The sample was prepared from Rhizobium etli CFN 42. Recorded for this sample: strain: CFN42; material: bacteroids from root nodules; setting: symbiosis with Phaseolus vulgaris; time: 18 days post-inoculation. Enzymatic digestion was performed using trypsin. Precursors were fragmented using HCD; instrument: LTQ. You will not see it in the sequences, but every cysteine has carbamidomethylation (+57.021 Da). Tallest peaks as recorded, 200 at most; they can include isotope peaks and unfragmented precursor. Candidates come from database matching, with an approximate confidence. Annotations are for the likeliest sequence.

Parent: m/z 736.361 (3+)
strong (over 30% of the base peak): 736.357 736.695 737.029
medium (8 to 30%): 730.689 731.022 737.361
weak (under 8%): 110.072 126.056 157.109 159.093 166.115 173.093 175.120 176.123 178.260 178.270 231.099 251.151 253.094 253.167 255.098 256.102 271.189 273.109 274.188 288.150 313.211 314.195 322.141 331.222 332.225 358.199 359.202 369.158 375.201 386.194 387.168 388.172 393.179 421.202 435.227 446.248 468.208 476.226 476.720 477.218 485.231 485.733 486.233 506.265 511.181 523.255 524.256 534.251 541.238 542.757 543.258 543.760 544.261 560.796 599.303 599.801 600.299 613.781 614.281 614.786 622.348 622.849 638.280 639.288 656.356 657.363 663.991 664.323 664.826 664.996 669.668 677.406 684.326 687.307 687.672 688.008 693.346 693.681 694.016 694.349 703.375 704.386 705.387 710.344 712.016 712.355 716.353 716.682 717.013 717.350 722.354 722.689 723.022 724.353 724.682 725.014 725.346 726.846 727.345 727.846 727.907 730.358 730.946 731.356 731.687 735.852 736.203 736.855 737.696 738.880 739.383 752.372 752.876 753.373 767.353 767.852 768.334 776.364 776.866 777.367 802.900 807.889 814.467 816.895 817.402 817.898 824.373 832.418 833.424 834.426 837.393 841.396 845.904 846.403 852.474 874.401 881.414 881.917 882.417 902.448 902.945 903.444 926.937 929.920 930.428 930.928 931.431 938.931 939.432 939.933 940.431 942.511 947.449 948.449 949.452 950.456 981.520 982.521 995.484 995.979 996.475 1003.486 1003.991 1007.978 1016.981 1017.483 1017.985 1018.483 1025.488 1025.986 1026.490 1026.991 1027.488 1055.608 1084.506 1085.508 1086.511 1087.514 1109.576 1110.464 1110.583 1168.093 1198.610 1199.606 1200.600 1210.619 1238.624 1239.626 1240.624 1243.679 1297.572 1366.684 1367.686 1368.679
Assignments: y1+ at 175.12, y2+ at 331.22, y2++ at 166.12, y3+ at 446.25, y4++ at 288.15, y6+ at 841.40, y6++ at 421.20, y7++ at 485.23, y10++ at 613.78, y13++ at 776.36, y16++ at 1003.99, y16+++ at 669.67, y17+++ at 693.35, b3+ at 387.17, b5+ at 656.36, b7+ at 852.47, b8+ at 981.52, b10+ at 1109.58, b11+ at 1238.62, b12+ at 1366.68, b13++ at 752.37, b14++ at 816.90, b15++ at 881.41, b16++ at 938.93, b17++ at 1016.98, y1-H2O+ at 157.11, y2-H2O+ at 313.21, y2-NH3+ at 314.20, y5-NH3+ at 687.31, y6-NH3+ at 824.37, y7-H2O++ at 476.23, y7-NH3++ at 476.72, y8-NH3++ at 541.24, y13-H2O++ at 767.35, y13-NH3++ at 767.85, y14-NH3++ at 845.90, y15-NH3++ at 902.45, y16-NH3++ at 995.48, b3-H2O+ at 369.16, b14-H2O++ at 807.89, b16-H2O++ at 929.92, b17-H2O++ at 1007.98, a2+ at 173.09, a11+ at 1210.62, precursor-H2O+++ at 730.36, precursor-NH3+++ at 730.69, precursor+++ at 736.36, int(HEED) at 511.18, immonium H at 110.07, immonium W at 159.09, y1+ M+1 at 176.12, y2+ M+1 at 332.23, b3+ M+1 at 388.17, y7-NH3++ M+1 at 477.22, y7++ M+1 at 485.73, y7++ M+2 at 486.23, y10++ M+1 at 614.28, y10++ M+2 at 614.79, b5+ M+1 at 657.36, y17+++ M+1 at 693.68, y17+++ M+2 at 694.02, y17+++ M+3 at 694.35, precursor-NH3+++ M+1 at 731.02, precursor-NH3+++ M+2 at 731.36, precursor-NH3+++ M+3 at 731.69, precursor+++ M+1 at 736.70, precursor+++ M+2 at 737.03, precursor+++ M+3 at 737.36, b13++ M+1 at 752.88, b13++ M+2 at 753.37, y13++ M+1 at 776.87, y13++ M+2 at 777.37, b14++ M+1 at 817.40, b14++ M+2 at 817.90, y14-NH3++ M+1 at 846.40, b15++ M+1 at 881.92, b15++ M+2 at 882.42, y15-NH3++ M+1 at 902.95, y15-NH3++ M+2 at 903.44, b16-H2O++ M+1 at 930.43, b16-H2O++ M+2 at 930.93, b16-H2O++ M+3 at 931.43, b16++ M+1 at 939.43, b16++ M+2 at 939.93, b16++ M+3 at 940.43, b8+ M+1 at 982.52, b17++ M+1 at 1017.48, b17++ M+2 at 1017.99, b17++ M+3 at 1018.48, b10+ M+1 at 1110.58, b11+ M+1 at 1239.63, b11+ M+2 at 1240.62, b12+ M+1 at 1367.69, b12+ M+2 at 1368.68
Putative peptide: EAWLRPVEGAEQHEEDRR
Estimated confidence: very high
Not ruled out: none found
Elemental formula: C93H143N31O32 | Monoisotopic mass: 2206.0515 Da | Intensity explained: 85% | Bonds covered: 14 of 17 | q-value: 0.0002 | Source protein: Hypothetical conserved protein (RHE_PE00053, Q2K045) | Location: 107-124 | Organism: Rhizobium etli | Measured neutral mass: 2206.061 Da | Order not shown by the fragments: L4-R5, P6-V7, G9-A10